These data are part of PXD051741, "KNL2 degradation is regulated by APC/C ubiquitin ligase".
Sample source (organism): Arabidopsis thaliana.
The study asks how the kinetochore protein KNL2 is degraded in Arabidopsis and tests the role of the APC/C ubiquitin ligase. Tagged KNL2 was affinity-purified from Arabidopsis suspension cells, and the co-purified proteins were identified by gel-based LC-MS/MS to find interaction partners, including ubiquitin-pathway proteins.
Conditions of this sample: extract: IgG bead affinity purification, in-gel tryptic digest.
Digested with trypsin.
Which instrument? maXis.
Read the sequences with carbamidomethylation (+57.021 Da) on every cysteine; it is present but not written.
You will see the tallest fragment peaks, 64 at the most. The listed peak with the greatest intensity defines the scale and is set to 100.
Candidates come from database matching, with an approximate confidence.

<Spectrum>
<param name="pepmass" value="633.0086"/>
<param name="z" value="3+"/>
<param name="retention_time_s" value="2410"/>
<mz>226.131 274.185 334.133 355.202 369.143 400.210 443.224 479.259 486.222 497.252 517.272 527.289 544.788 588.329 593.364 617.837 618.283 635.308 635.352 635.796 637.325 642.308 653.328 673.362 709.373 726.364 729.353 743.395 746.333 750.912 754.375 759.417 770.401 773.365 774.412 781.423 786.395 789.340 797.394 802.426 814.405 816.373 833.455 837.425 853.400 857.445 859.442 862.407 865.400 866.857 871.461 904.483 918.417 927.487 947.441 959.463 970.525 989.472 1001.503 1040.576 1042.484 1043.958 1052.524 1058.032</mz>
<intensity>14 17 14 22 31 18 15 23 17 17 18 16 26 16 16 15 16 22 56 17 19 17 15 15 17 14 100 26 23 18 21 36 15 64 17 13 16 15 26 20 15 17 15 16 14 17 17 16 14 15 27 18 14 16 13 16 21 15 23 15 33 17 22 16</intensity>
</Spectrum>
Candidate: (+42.01)-LSHVYTAILKPDNEVR [leaning]
Labelled peaks: y2 at 274.185 | y4 at 517.272 | y6 at 729.353 | y7 at 857.445 | y8 at 970.525 | y13^2+ at 759.417 | y15^2+ at 871.461 | b4 at 479.259 | b7 at 814.405 | b8 at 927.487 | b9 at 1040.576 | y13-17^2+ at 750.912